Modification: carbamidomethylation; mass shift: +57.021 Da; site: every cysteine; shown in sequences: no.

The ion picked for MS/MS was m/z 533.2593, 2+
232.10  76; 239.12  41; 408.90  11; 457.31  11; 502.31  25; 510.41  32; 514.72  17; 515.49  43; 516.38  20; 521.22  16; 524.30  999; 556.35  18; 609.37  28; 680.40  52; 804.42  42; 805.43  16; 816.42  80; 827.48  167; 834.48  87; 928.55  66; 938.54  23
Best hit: HTFAVYDGR
Probability correct: 99%
Modified residues: none
Chemical formula: C48H68N14O14
Precursor error: +0.1 ppm
Matched intensity: 89%
Backbone bonds with an ion: 6 of 8
Protein match: Small ribosomal subunit protein uS19 (rpsS, A6QJ88)
Neutral mass: 1064.504 Da
Cleavage: one end was not made by the enzyme
Stretches of unproven order: Y6-D7, G8-R9
Fragment assignments:
232.10  76 = y2; 239.12  41 = b2; 408.90  11 = ?; 457.31  11 = b4; 502.31  25 = ?; 510.41  32 = y4; 514.72  17 = ?; 515.49  43 = ?; 516.38  20 = ?; 521.22  16 = ?; 524.30  999 = p-H2O++; 556.35  18 = b5; 609.37  28 = y5; 680.40  52 = y6; 804.42  42 = ?; 805.43  16 = ?; 816.42  80 = b7-H2O; 827.48  167 = y7; 834.48  87 = b7; 928.55  66 = y8; 938.54  23 = ?

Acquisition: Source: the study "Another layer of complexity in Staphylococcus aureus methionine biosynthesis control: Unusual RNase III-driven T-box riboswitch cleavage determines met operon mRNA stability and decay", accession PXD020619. Material from Staphylococcus aureus subsp. aureus str. Newman was analysed. Sample details: strain: Newman; material: cells; medium: chemically defined medium without methionine; treatment: methionine addition after methionine deprivation; dose: 10 mM methionine. Proteolysis was carried out with trypsin. Fragment tolerance: 0.5 m/z.